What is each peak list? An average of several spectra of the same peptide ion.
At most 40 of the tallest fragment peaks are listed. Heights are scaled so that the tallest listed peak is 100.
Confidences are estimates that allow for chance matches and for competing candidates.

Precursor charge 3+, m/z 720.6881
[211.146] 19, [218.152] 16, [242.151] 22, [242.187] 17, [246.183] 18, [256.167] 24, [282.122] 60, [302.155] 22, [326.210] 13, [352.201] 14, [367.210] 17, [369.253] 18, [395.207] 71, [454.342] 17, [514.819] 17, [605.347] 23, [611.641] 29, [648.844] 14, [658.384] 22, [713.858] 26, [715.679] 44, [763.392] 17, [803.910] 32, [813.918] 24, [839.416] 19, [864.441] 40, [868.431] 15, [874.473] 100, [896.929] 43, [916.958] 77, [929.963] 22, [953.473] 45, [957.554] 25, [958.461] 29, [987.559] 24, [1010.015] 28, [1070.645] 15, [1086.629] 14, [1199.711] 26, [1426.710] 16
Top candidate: LGMMTTVSGVEMSRDLAYAK (90%)
Mods: none | Elemental formula: C91H154N24O30S3 | Calculated mass: 2159.0425 Da | Share of listed intensity explained: 16% | Residues whose order the peaks leave open: L1-M3, S8-Y18, A19-K20
Fragment assignments: 218.15 = y2, 1426.71 = y13, 713.86 = y13++, 763.39 = y14++, 813.92 = y15++, 864.44 = y16++, 929.96 = y17++, 302.16 = b3

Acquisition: Material from Escherichia coli was analysed. Tandem mass spectra were obtained by HCD.